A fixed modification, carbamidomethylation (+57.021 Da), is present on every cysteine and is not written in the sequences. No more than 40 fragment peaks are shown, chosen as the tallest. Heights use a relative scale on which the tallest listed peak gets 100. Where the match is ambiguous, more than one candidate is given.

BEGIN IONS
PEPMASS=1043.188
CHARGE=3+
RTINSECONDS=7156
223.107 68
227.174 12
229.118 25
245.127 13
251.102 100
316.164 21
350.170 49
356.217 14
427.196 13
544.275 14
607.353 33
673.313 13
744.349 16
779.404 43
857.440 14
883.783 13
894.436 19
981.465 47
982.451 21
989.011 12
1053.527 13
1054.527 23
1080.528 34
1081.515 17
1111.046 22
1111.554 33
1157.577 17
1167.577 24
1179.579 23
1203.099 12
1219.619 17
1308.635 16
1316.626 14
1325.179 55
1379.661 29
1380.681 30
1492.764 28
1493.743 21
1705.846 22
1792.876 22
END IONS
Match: SYVEPFALDEALSGGVIAEVVSDGDGQFKK
P(correct): 99%
Modifications: none
Molecular formula: C140H215N33O48
Theoretical neutral mass: 3126.5397 Da
Share of listed intensity explained: 80%
Backbone bonds with an ion: 19 of 29
From protein: Oxidoreductase (BATR1942_01325, A0ABM5LU34)
Precursor neutral mass: 3126.542 Da
Order taken from the database: S1-Y2, P5-F6, A11-L12, G14-V16, G24-D25, G26-K30
What each peak is:
mz,ion
251.102,b2
223.107,a2
1325.179,y26²⁺
350.170,b3
981.465,y9
779.404,y7
1080.528,y10
1111.554,y22²⁺ isotope
607.353,y5
1380.681,y27-H2O²⁺
1379.661,y13
1492.764,y14
229.118,internal VE
1167.577,y23²⁺
1179.579,y11
1792.876,y18
1705.846,y17
1111.046,y22²⁺
316.164,internal PFA
894.436,y8
1308.635,y12
544.275,internal PFALD
673.313,internal PFALDE
245.127,internal PF
1053.527,y21²⁺
989.011,y20²⁺
1203.099,y24²⁺

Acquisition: Sample source (organism): Bacillus atrophaeus ATCC 9372. The sample: strain: ATCC 9372; material: spores; extract: SDS-PAGE single band, trypsin digest. The protease here was trypsin. For these measurements the instrument was Q Exactive HF.